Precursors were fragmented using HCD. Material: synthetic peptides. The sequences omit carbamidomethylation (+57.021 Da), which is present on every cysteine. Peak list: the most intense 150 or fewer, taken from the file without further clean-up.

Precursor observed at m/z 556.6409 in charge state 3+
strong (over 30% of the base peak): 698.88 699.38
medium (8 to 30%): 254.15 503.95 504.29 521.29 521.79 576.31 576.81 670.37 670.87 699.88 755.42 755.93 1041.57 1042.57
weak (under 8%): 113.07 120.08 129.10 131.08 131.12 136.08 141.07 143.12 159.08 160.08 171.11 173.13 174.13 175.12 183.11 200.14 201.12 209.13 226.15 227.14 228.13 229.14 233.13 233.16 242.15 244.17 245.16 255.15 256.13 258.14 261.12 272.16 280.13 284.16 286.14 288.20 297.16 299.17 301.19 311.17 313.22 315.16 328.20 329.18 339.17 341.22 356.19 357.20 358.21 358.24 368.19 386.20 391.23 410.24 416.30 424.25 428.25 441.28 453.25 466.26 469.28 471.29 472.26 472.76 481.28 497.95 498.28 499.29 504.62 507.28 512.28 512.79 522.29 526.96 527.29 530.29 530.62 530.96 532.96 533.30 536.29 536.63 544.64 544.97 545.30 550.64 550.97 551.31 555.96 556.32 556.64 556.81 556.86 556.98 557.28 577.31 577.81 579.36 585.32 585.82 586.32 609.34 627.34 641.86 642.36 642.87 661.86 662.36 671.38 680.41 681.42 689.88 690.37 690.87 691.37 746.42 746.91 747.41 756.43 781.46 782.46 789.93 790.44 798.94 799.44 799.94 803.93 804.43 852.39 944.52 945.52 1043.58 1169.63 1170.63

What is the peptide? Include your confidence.
ASLGGLQPYTTYKLR, very high, 99%

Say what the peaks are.
mz,ion
131.08,a2
136.08,immonium Y
141.07,b2-H2O
143.12,internal-LG-CO
159.08,b2
160.08,b2 13C
171.11,internal-LG
173.13,internal-SL-CO
174.13,internal-SL-CO 13C
175.12,y1
183.11,internal-SL-H2O
200.14,y3-NH3^2
201.12,internal-SL
228.13,internal-LGG
229.14,internal-LGG 13C
233.13,internal-PY-CO
242.15,internal-LQ
244.17,a3
254.15,b3-H2O
255.15,b3-H2O 13C
258.14,internal-SLG
261.12,internal-PY
272.16,b3
288.20,y2
299.17,internal-GLQ
301.19,a4
311.17,b4-H2O
315.16,internal-SLGG
329.18,b4
341.22,internal-LGGL
356.19,internal-GGLQ
357.20,internal-GGLQ 13C
358.21,a5
368.19,b5-H2O
386.20,b5
391.23,y6^2
416.30,y3
466.26,y12^3
471.29,a6
472.76,y7^2
481.28,b6-H2O
499.29,b6
503.95,y13^3
504.29,y13^3 13C
504.62,y13^3 13C2
512.28,y8-H2O^2
512.79,y8-H2O^2 13C
521.29,y8^2
521.79,y8^2 13C
522.29,y8^2 13C2
532.96,y14^3
533.30,y14^3 13C
550.64,precursor-H2O^3
550.97,precursor-H2O^3 13C
551.31,precursor-H2O^3 13C2
556.64,precursor^3
556.98,precursor^3 13C
576.31,y9-H2O^2
576.81,y9-NH3^2
577.31,y9-NH3^2 13C
577.81,y9-NH3^2 13C2
579.36,y4
585.32,y9^2
585.82,y9^2 13C
586.32,y9^2 13C2
609.34,b7-H2O
627.34,b7
641.86,y10^2
642.36,y10^2 13C
642.87,y10^2 13C2
661.86,y11-NH3^2
662.36,y11-NH3^2 13C
670.37,y11^2
670.87,y11^2 13C
671.38,y11^2 13C2
680.41,y5
681.42,y5 13C
689.88,y12-H2O^2
690.37,y12-NH3^2
690.87,y12-NH3^2 13C
691.37,y12-NH3^2 13C2
698.88,y12^2
699.38,y12^2 13C
699.88,y12^2 13C2
746.42,y13-H2O^2
746.91,y13-NH3^2
747.41,y13-NH3^2 13C
755.42,y13^2
755.93,y13^2 13C
756.43,y13^2 13C2
781.46,y6
782.46,y6 13C
789.93,y14-H2O^2
790.44,y14-H2O^2 13C
798.94,y14^2
799.44,y14^2 13C
799.94,y14^2 13C2
944.52,y7
945.52,y7 13C
1041.57,y8
1042.57,y8 13C
1043.58,y8 13C2
1169.63,y9
1170.63,y9 13C